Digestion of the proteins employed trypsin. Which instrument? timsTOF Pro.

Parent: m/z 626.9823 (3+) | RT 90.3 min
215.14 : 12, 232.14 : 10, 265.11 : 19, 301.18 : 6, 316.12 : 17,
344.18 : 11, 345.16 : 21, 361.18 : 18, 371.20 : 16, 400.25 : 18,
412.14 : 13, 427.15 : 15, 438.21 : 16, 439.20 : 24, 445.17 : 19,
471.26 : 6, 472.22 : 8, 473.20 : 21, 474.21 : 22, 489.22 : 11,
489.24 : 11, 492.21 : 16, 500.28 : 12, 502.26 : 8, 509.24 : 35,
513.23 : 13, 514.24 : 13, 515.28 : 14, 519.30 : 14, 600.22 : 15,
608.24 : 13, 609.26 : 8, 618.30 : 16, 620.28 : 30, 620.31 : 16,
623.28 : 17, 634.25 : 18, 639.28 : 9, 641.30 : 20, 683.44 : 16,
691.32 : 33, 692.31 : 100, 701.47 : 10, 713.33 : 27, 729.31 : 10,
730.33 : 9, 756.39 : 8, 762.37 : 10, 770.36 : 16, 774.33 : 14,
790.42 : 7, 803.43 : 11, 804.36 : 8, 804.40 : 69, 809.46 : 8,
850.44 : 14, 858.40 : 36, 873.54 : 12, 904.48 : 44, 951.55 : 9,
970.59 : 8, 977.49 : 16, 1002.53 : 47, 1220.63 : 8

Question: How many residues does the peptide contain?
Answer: 18 residues long.

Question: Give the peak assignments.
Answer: y2 at 232.14; y3 at 361.18; y4 at 489.24; y5 at 620.28; y6 at 691.32; y7 at 804.40; y9 at 1002.53; y11 at 1220.63; b5 at 445.17; b8 at 730.33; y4-NH3 at 472.22; b5-H2O at 427.15; b7-H2O at 641.30

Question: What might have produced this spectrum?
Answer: NADGSLTAFVVIAMQEGR (0.99)

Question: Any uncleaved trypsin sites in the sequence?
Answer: No missed sites.

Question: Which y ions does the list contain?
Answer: y2, y3, y4, y5, y6, y7, y9 and y11.

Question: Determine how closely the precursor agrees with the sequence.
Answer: Compared with the calculated m/z (626.9841), the error amounts to -2.9 ppm.